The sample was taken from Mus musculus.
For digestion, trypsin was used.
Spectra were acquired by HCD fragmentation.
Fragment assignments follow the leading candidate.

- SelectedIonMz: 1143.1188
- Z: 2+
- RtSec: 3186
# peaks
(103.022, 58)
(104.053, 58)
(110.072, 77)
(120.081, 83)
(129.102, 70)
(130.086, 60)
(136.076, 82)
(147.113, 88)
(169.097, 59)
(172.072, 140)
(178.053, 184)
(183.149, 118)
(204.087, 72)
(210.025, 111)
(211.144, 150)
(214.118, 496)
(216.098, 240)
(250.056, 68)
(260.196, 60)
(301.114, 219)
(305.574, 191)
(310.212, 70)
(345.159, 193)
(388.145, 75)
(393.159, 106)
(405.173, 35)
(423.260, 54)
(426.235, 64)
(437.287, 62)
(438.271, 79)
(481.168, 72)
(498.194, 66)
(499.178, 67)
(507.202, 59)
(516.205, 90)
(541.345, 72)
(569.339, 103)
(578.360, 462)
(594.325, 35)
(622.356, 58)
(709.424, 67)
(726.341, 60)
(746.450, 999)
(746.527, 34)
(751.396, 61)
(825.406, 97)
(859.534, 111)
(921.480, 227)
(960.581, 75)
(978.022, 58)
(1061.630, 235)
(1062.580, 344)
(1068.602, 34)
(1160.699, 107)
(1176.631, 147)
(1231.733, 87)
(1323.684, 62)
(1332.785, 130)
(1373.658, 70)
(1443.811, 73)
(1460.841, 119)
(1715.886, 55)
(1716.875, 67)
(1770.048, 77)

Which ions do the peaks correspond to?
int. PA (169.097), b2 (172.072), int. PL-CO (183.149), int. PL (211.144), int. SQ (216.098), b3 (301.114), int. PLV (310.212), b4 (388.145), int. SQPL (426.235), int. QPLV (438.271), b5-H2O (498.194), b5-NH3 (499.178), b5 (516.205), y5 (578.360), int. PAPTNL (594.325), b7 (726.341), y7 (746.450), b8 (825.406), y8 (859.534), y9 (960.581), y10 (1061.630), y11 (1160.699), y12 (1231.733), y13 (1332.785), y14-NH3 (1443.811), y14 (1460.841), y17 (1770.048)

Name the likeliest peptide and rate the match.
NGESQPLVQTAVTTIPAPTNLK[Label:13C(6)] (fairly confident)

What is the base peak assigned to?
The peak at m/z 746.450 is assigned to y7, which represents the last 7 residues (PAPTNLK), charge 1+.

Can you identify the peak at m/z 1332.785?
The identity of the m/z 1332.785 peak is y13: the last 13 residues (TAVTTIPAPTNLK), charge 1+.

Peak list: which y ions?
y5, y7, y8, y9, y10, y11, y12, y13, y14 and y17.

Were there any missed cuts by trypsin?
No, none.